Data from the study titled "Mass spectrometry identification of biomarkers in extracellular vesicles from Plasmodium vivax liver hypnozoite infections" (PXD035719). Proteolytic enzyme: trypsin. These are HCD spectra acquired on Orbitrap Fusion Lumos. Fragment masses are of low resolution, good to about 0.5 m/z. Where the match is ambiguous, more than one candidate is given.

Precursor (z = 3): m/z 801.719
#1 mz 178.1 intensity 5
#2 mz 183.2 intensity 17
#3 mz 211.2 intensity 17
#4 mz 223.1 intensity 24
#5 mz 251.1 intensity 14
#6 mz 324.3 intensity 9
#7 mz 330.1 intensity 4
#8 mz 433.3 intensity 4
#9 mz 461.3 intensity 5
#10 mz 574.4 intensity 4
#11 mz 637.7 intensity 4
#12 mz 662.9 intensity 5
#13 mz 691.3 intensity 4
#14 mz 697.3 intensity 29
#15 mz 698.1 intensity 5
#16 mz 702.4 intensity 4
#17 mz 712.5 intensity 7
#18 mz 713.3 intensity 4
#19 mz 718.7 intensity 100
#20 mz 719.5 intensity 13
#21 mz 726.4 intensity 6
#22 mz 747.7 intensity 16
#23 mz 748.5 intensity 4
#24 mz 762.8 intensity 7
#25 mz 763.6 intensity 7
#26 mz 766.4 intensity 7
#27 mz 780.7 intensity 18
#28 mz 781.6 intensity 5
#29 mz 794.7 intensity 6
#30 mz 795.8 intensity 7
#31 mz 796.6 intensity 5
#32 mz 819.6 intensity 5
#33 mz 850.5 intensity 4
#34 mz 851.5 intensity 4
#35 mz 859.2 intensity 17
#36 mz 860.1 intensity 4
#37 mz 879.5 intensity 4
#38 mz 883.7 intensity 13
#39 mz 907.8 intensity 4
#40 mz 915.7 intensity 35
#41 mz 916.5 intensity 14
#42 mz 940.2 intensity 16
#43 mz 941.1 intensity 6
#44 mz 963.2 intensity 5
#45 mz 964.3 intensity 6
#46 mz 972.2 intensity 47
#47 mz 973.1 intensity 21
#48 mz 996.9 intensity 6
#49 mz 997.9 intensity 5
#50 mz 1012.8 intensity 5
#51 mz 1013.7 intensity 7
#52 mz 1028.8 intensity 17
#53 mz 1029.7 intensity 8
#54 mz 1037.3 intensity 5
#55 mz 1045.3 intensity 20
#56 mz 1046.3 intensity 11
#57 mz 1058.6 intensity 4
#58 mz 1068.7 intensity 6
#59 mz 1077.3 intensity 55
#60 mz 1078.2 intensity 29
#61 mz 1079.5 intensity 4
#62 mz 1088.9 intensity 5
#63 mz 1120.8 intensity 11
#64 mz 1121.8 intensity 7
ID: YSPLLLENELNAELGLSGASM(+15.99)K and a calcium ion in place of two protons (+37.947 Da), position not fixed by the fragments
Match confidence: uncertain
Runners-up: none found
Measured neutral mass: 2402.135 Da
Ion assignments: a2 (223.1) | b2 (251.1) | b3-H2O (330.1) | b4 (461.3) | b5 (574.4) | b11++ (662.9) | y7-H2O (691.3) | y14++ (718.7) | y16++ (859.2) | y9 (879.5) | y17++ (915.7) | y18++ (972.2) | y19++ (1028.8) | y20++ (1077.3) | y21++ (1120.8)